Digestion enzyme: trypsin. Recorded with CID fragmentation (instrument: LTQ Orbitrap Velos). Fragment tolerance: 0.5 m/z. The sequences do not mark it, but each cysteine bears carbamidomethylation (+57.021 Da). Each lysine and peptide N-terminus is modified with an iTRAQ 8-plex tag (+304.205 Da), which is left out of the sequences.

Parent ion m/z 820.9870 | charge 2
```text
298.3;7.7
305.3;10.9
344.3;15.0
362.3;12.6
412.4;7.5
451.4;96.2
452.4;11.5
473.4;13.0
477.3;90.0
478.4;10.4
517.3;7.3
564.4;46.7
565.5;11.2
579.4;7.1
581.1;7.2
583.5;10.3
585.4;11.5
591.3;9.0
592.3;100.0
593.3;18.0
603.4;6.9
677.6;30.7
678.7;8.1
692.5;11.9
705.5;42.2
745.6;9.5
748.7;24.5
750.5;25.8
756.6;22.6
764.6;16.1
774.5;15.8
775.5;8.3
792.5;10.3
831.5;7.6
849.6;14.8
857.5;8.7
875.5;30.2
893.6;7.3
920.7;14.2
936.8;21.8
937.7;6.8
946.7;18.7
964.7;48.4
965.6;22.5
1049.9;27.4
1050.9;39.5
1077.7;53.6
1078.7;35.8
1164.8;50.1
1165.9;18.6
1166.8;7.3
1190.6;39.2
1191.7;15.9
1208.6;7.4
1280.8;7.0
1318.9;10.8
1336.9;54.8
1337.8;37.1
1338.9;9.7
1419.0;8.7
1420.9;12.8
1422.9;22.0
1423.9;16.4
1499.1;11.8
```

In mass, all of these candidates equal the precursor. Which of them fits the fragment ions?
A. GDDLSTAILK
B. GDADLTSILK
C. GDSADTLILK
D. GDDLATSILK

Candidate A. Ion matches (b and y): 17 for A, 10 for B, 10 for C and 14 for D.

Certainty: firm, 99%
Identified fragments:
m/z 362.3: b1
m/z 451.4: y1
m/z 452.4: y1+i
m/z 477.3: b2
m/z 478.4: b2+i
m/z 564.4: y2
m/z 565.5: y2+i
m/z 592.3: b3
m/z 593.3: b3+i
m/z 677.6: y3
m/z 678.7: y3+i
m/z 705.5: b4
m/z 748.7: y4
m/z 774.5: b5-H2O
m/z 775.5: b5-H2O+i
m/z 792.5: b5
m/z 831.5: y5-H2O
m/z 849.6: y5
m/z 875.5: b6-H2O
m/z 893.6: b6
m/z 936.8: y6
m/z 937.7: y6+i
m/z 964.7: b7
m/z 965.6: b7+i
m/z 1049.9: y7
m/z 1077.7: b8
m/z 1078.7: b8+i
m/z 1164.8: y8
m/z 1165.9: y8+i
m/z 1190.6: b9
m/z 1191.7: b9+i